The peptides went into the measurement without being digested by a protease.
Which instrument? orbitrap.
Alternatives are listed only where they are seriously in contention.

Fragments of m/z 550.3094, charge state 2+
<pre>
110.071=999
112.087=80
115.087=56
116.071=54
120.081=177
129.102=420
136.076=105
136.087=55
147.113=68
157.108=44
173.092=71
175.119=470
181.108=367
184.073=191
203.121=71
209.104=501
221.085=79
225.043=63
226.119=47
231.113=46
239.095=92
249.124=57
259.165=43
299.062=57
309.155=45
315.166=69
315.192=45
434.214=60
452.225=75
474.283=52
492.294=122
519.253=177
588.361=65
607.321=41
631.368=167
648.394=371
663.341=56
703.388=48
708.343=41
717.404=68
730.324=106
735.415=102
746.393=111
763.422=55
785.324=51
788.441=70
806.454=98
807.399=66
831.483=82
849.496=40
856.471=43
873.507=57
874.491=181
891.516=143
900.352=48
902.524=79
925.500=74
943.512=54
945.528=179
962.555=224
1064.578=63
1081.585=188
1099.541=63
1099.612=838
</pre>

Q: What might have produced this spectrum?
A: HAKDGIFRR (99%)

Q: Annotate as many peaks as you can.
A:
175.119,y1
648.394,y5
763.422,y6
891.516,y7
962.555,y8
209.104,b2
452.225,b4
925.500,b8
157.108,y1-H2O
631.368,y5-NH3
746.393,y6-NH3
873.507,y7-H2O
874.491,y7-NH3
945.528,y8-NH3
434.214,b4-H2O
181.108,a2
1099.612,p
315.166,internal AKD
474.283,internal GIFR
110.071,Imm-H
112.087,Imm-R-NH3
120.081,Imm-F

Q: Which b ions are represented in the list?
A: b2, b4 and b8.

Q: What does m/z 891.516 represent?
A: The signal at m/z 891.516 corresponds to y7, namely the last 7 residues (KDGIFRR), charge 1+.

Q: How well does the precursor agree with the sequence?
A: That is an error of -0.4 ppm, since the calculated m/z is 550.3096.